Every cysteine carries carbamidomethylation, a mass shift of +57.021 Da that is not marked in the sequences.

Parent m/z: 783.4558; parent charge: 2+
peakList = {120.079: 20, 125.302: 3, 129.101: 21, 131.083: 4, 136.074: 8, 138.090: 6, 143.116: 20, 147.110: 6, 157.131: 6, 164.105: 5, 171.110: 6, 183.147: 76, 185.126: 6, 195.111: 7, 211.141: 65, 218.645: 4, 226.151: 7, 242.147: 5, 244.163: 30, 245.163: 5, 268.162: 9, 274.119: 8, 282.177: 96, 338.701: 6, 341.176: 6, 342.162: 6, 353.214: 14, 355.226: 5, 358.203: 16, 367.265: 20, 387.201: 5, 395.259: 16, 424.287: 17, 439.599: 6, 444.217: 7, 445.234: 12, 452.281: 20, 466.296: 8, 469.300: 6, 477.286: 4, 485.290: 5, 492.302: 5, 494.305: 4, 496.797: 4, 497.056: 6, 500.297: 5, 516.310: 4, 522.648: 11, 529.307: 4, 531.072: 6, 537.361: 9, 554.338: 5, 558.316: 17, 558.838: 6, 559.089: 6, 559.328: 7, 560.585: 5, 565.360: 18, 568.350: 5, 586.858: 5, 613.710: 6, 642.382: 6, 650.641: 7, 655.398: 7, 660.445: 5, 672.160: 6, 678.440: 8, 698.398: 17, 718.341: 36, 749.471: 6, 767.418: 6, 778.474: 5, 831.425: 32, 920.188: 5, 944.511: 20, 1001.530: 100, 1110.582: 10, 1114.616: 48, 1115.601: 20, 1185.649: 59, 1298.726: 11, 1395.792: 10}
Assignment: AVPLALGLLCISNPK [confident]
Mods: only the fixed ones | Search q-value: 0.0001 | Residues whose order the peaks leave open: A1-V2
Fragment annotation:
- y1-18, 129.101
- a2, 143.116
- y1, 147.110
- b2, 171.110
- y2-18, 226.151
- internal ALG, 242.147
- y2, 244.163
- b3, 268.162
- internal PLA, 282.177
- y3-17, 341.176
- internal LALG, 355.226
- y3, 358.203
- internal LLC, 387.201
- internal PLAL, 395.259
- a5, 424.287
- y4, 445.234
- b5, 452.281
- y5, 558.316
- b6, 565.360
- y13^2+, 698.398
- y6, 718.341
- y7, 831.425
- y8, 944.511
- y9, 1001.530
- y10, 1114.616
- y11, 1185.649
- y12, 1298.726
- y13, 1395.792

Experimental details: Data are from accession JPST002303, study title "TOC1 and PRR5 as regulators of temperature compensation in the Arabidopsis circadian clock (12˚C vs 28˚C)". The sample derives from Arabidopsis thaliana. Protein cleavage by trypsin. Recorded with HCD fragmentation (instrument: Orbitrap Exploris 480).